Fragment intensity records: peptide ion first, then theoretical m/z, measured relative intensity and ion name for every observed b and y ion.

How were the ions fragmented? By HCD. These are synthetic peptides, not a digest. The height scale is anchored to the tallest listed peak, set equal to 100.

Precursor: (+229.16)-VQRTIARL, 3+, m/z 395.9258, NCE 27
132.102: 14 = y1
236.666: 4 = y4^2
287.190: 4 = y5^2
288.203: 6 = y2
307.203: 87 = b3^2
329.239: 48 = b1
357.727: 22 = b4^2
359.240: 100 = y3
365.240: 6 = y6^2
414.269: 34 = b5^2
429.269: 13 = y7^2
449.787: 49 = b6^2
457.297: 29 = b2
472.324: 61 = y4
527.838: 2 = b7^2
573.372: 64 = y5

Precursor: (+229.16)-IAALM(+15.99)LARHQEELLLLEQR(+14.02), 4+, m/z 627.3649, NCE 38
189.135: 13 = y1
280.164: 2 = y4^2
317.193: 32 = y2
336.706: 1 = y5^2
343.254: 7 = b1
414.291: 6 = b2
446.236: 39 = y3
450.934: 14 = b10^3
485.328: 22 = b3
493.948: 38 = b11^3
536.962: 100 = b12^3
543.339: 10 = b8^2
559.320: 79 = y4
574.657: 28 = b13^3
598.413: 20 = b4
611.868: 22 = b9^2
672.404: 73 = y5
675.898: 7 = b10^2
740.419: 9 = b11^2
745.448: 5 = b5
773.442: 23 = b18^3
785.488: 32 = y6
789.442: 2 = y12^2
804.940: 57 = b12^2
824.960: 6 = y13^2
861.482: 29 = b13^2
881.502: 7 = y14^2
898.572: 9 = y7
918.024: 9 = b14^2
1027.615: 4 = y8
1085.670: 1 = b8
1156.657: 2 = y9

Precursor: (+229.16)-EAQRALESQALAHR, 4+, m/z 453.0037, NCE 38
156.593: 7 = y2^2
175.119: 49 = y1
192.111: 8 = y3^2
248.653: 6 = y4^2
284.172: 2 = y5^2
312.178: 29 = y2
357.708: 13 = b4^2
359.213: 5 = b1
365.868: 2 = y10^3
383.215: 100 = y3
393.227: 15 = b5^2
430.250: 4 = b2
449.769: 29 = b6^2
496.299: 51 = y4
514.290: 83 = b7^2
548.299: 2 = y10^2
557.806: 61 = b8^2
558.308: 32 = b3
567.336: 42 = y5
621.836: 78 = b9^2
626.349: 3 = y11^2
657.354: 25 = b10^2
695.395: 1 = y6
714.410: 3 = b4
1114.605: 2 = b8

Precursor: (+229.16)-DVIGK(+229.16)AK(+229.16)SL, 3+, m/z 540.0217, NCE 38
219.134: 2 = y2
345.197: 100 = b1
444.266: 56 = b2
486.318: 24 = b5^2
502.847: 10 = y5^2
521.837: 14 = b6^2
531.358: 66 = y6^2
557.350: 40 = b3
576.392: 20 = y3
587.900: 56 = y7^2
614.371: 10 = b4
637.434: 90 = y8^2
647.429: 28 = y4
1004.687: 4 = y5
1061.708: 10 = y6

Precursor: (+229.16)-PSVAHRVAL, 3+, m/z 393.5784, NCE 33
132.102: 17 = y1
203.139: 8 = y2
298.187: 25 = y5^2
333.706: 10 = y6^2
414.255: 63 = b2
439.264: 34 = b6^2
458.309: 32 = y4
488.798: 10 = b7^2
513.323: 17 = b3
524.317: 13 = b8^2
584.361: 10 = b4
595.367: 100 = y5
666.405: 48 = y6
721.419: 3 = b5
765.473: 12 = y7

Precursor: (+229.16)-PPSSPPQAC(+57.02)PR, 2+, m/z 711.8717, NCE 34
175.119: 29 = y1
272.172: 27 = y2
327.223: 17 = b1
432.202: 7 = y3
511.308: 16 = b3
598.340: 81 = b4
728.351: 9 = y6
825.404: 66 = y7
912.436: 15 = y8
920.504: 17 = b7
991.541: 19 = b8
999.468: 16 = y9
1096.520: 100 = y10
1151.572: 32 = b9
1248.624: 12 = b10

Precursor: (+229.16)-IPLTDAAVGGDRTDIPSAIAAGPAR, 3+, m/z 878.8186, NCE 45
175.119: 54 = y1
246.156: 2 = y2
343.209: 12 = y3
343.254: 100 = b1
400.230: 23 = y4
440.307: 5 = b2
471.267: 19 = y5
512.301: 1 = y11^2
542.305: 22 = y6
553.391: 8 = b3
654.439: 2 = b4
655.389: 10 = y7
698.393: 21 = b12^2
726.426: 10 = y8
769.466: 29 = b5
784.413: 2 = y16^2
806.431: 14 = b14^2
812.924: 2 = y17^2
813.458: 13 = y9
840.503: 13 = b6
862.458: 5 = y18^2
862.973: 5 = b15^2
897.977: 3 = y19^2
910.510: 92 = y10
933.495: 28 = y20^2
955.015: 3 = b17^2
990.534: 4 = b18^2
991.008: 5 = y21^2
1023.595: 86 = y11
1041.532: 6 = y22^2
1098.074: 2 = y23^2
1138.621: 17 = y12
1146.601: 18 = y24^2
1239.669: 20 = y13
1395.770: 2 = y14
1723.909: 3 = y18
1794.946: 2 = y19

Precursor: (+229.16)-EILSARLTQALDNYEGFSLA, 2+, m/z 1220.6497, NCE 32
203.139: 5 = y2
290.171: 3 = y3
359.213: 22 = b1
437.239: 2 = y4
472.297: 15 = b2
585.381: 14 = b3
623.304: 3 = y6
656.893: 7 = b10^2
672.413: 6 = b4
713.435: 9 = b11^2
743.450: 3 = b5
770.948: 100 = b12^2
786.367: 2 = y7
827.970: 23 = b13^2
899.551: 5 = b6
909.502: 23 = b14^2
974.023: 57 = b15^2
1002.534: 53 = b16^2
1012.635: 3 = b7
1076.068: 47 = b17^2
1113.683: 4 = b8
1119.584: 49 = b18^2
1176.126: 18 = b19^2
1241.741: 5 = b9
1312.779: 5 = b10
1425.863: 3 = b11
1540.890: 8 = b12

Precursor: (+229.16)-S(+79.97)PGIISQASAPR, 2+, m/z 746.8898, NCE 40
175.119: 28 = y1
272.172: 42 = y2
343.209: 15 = y3
397.169: 67 = b1
430.241: 15 = y4
501.278: 16 = y5
548.809: 2 = y11^2
551.243: 7 = b3
629.337: 12 = y6
664.327: 21 = b4
716.369: 33 = y7
777.411: 7 = b5
829.453: 37 = y8
942.537: 9 = y9
999.558: 14 = y10
1096.611: 100 = y11

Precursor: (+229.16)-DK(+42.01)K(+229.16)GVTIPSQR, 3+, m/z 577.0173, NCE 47
175.119: 100 = y1
303.178: 9 = y2
345.197: 59 = b1
390.210: 8 = y3
436.784: 21 = b3^2
465.295: 61 = b4^2
487.262: 79 = y4
514.829: 67 = b5^2
565.353: 97 = b6^2
600.346: 17 = y5
621.895: 15 = b7^2
692.927: 18 = y10^2
701.394: 22 = y6
800.462: 8 = y7
857.484: 28 = y8

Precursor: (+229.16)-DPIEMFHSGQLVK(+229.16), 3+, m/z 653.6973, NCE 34
345.197: 62 = b1
376.276: 93 = y1
442.250: 3 = b2
475.344: 91 = y2
499.303: 47 = y7^2
550.276: 57 = b7^2
555.334: 16 = b3
572.837: 9 = y8^2
588.428: 64 = y3
593.792: 51 = b8^2
622.303: 21 = b9^2
638.358: 7 = y9^2
684.377: 75 = b4
686.332: 54 = b10^2
702.879: 3 = y10^2
716.487: 24 = y4
742.874: 21 = b11^2
773.508: 82 = y5
792.408: 9 = b12^2
807.947: 12 = y12^2
815.417: 81 = b5
860.540: 100 = y6
962.485: 93 = b6
997.599: 13 = y7
1099.544: 3 = b7
1144.668: 2 = y8
1275.708: 2 = y9

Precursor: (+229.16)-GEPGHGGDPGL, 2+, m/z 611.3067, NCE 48
132.102: 3 = y1
189.123: 7 = y2
286.176: 38 = y3
287.192: 23 = b1
354.187: 27 = b5^2
382.698: 20 = b6^2
411.209: 10 = b7^2
416.234: 90 = b2
468.722: 15 = b8^2
513.287: 21 = b3
570.308: 100 = b4
707.367: 3 = b5
764.389: 2 = b6
821.410: 1 = b7
936.437: 2 = b8